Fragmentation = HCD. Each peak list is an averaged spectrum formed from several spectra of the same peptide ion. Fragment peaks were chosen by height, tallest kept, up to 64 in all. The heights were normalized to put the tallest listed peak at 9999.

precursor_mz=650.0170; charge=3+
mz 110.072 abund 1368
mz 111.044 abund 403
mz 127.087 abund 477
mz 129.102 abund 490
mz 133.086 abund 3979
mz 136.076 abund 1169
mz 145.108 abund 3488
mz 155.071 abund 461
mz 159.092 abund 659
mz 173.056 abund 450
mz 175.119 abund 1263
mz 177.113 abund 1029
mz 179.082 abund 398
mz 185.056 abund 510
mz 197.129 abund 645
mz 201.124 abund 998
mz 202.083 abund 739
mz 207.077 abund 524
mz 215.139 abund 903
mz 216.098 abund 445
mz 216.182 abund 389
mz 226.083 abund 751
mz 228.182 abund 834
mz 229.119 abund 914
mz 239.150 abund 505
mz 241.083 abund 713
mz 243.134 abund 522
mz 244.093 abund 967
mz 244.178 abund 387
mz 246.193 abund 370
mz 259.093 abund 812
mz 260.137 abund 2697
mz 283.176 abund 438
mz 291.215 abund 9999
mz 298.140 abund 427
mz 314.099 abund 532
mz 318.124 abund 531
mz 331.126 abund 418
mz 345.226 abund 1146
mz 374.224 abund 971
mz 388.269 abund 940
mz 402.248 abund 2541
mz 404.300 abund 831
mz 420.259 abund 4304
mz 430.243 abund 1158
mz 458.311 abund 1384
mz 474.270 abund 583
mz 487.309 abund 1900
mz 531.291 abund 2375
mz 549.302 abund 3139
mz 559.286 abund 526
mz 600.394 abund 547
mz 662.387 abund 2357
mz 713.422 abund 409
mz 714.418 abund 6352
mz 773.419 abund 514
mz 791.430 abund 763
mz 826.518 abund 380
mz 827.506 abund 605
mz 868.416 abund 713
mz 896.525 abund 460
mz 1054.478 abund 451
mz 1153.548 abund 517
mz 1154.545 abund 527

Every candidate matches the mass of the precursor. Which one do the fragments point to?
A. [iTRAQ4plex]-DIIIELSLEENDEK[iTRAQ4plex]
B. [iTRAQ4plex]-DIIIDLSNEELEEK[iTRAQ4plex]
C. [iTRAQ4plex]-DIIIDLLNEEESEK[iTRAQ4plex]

Best fit: B
How many b and y ions match? 3 for A, 8 for B and 5 for C.

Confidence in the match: 0.99
Annotated peaks:
- 291.215: y1
- 420.259: y2
- 549.302: y3
- 662.387: y4
- 791.430: y5
- 260.137: b1
- 714.418: b5
- 827.506: b6
- 402.248: y2-H2O
- 531.291: y3-H2O
- 773.419: y5-H2O
- 896.525: b7-H2O
- 345.226: a2
- 458.311: a3
- 201.124: internal LS
- 202.083: internal SN
- 215.139: internal EL-CO
- 216.098: internal NE-CO
- 226.083: internal NE-H2O
- 229.119: internal ID
- 241.083: internal EE-H2O
- 243.134: internal EL
- 244.093: internal NE
- 259.093: internal EE
- 331.126: internal SNE
- 145.108: cleaved tag